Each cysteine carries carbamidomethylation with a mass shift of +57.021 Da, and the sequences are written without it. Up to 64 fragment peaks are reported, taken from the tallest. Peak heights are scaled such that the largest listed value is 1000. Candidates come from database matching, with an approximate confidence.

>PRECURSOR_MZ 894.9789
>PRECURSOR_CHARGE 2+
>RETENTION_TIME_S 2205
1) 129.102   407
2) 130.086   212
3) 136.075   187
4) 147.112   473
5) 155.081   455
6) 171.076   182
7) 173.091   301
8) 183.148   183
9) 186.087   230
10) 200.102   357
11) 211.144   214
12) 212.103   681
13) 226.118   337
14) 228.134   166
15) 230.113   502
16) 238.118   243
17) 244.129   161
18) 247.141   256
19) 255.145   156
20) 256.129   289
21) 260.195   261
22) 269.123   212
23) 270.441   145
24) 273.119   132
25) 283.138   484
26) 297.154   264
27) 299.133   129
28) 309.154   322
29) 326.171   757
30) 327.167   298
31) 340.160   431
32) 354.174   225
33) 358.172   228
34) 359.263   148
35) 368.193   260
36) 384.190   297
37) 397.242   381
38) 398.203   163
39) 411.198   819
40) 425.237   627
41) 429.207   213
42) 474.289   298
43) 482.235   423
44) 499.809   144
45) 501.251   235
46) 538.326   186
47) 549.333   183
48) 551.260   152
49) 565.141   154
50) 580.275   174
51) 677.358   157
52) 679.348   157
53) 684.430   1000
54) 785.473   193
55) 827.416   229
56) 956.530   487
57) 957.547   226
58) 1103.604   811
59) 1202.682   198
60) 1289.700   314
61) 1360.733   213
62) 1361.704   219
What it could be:
* GATAGAASVFGNTPLDVIK | confident
Precursor error: +0.8 ppm
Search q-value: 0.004
Protein: Tricarboxylate transport protein, mitochondrial (Slc25a1, Q8JZU2)
Annotated peaks:
129.10,y1-H2O
130.09,y1-NH3
147.11,y1
155.08,int AT-H2O
173.09,int AT
183.15,int PL-CO
200.10,int AGA
211.14,int PL
212.10,b3-H2O
226.12,int ATA-H2O
230.11,b3
244.13,int ATA
247.14,int VF
260.20,y2
273.12,int GNT
283.14,b4-H2O
326.17,int PLD
340.16,b5-H2O
358.17,b5
359.26,y3
411.20,b6-H2O
425.24,int PLDV
429.21,b6
474.29,y4
482.24,b7-H2O
684.43,y6
785.47,y7
956.53,y9
1103.60,y10
1202.68,y11
1289.70,y12
1360.73,y13

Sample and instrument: Sample origin: Mus musculus. Sample conditions: run type: fraction series; material: testis mitochondria; genotype: ClpP knockout; extract: digitonin-solubilised mitochondrial complexes, blue native gel slice. Digested with trypsin. Measured on Q Exactive (HCD).